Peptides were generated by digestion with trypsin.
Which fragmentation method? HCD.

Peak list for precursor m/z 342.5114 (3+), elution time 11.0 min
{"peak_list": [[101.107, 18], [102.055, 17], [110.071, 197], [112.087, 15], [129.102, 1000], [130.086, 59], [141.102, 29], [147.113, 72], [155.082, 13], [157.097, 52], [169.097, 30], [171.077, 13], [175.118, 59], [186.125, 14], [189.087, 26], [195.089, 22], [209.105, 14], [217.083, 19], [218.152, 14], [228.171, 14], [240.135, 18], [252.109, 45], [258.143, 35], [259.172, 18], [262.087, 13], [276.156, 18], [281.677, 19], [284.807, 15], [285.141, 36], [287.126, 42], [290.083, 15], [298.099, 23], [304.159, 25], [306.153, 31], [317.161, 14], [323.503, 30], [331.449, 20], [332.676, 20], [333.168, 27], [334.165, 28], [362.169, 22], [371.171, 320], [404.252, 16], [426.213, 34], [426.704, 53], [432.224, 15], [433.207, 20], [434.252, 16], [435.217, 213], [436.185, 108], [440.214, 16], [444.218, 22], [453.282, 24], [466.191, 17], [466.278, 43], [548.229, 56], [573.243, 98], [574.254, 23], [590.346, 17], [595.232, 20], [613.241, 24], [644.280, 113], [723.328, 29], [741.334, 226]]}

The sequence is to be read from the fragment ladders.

Charge 3+ and m/z 342.5114 put the neutral mass of the precursor at 1024.512 Da.

Series: y; read from: C-terminus; start: water plus a proton (19.018):
y1 147.113: +128.095 = K
y2 276.156: +129.043 = E
y3 436.185: +160.029 = C(+57.02)
y4 573.243: +137.058 = H
y5 644.280: +71.037 = A
y6 741.334: +97.054 = P
Subtract the last y ion from the whole peptide (MH+): 284.19 = tentatively K + R, order unknown

Series: b; read from: N-terminus; start: a proton (1.007):
b(n) 157.097: +156.090 = tentatively R, or G + V, order unknown
b(n) 453.282: +296.185 = unidentified residues

Between the cleavages of b 157.097 and y 741.334, by the precursor mass: 128.10 = K

Putting the steps together: (156.090 Da)KPAHC[Carbamidomethyl]EK. This is not a full sequence.

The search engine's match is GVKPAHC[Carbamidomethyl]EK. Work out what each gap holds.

GV weighs 156.090, for the gap of 156.090.
The whole peptide comes to 1024.512 Da, against 1024.512 measured.

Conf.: 0.99
Annotation: {"101.107": "K immonium", "102.055": "E immonium", "110.071": "H immonium", "129.102": "a2", "130.086": "y1-NH3", "141.102": "internal-PA-CO", "147.113": "y1", "157.097": "b2", "169.097": "internal-PA", "209.105": "internal-AH", "228.171": "internal-VK", "258.143": "y2-H2O", "276.156": "y2", "287.126": "y4^2", "298.099": "internal-HC[Carbamidomethyl]", "306.153": "internal-PAH", "323.503": "y8^3", "362.169": "y6-H2O^2", "371.171": "y6^2", "426.213": "y7-H2O^2", "426.704": "y7-NH3^2", "434.252": "internal-KPAH", "435.217": "y7^2", "436.185": "y3", "440.214": "b8^2", "453.282": "b5", "573.243": "y4", "595.232": "internal-PAHC[Carbamidomethyl]E", "644.280": "y5", "723.328": "y6-H2O", "741.334": "y6"}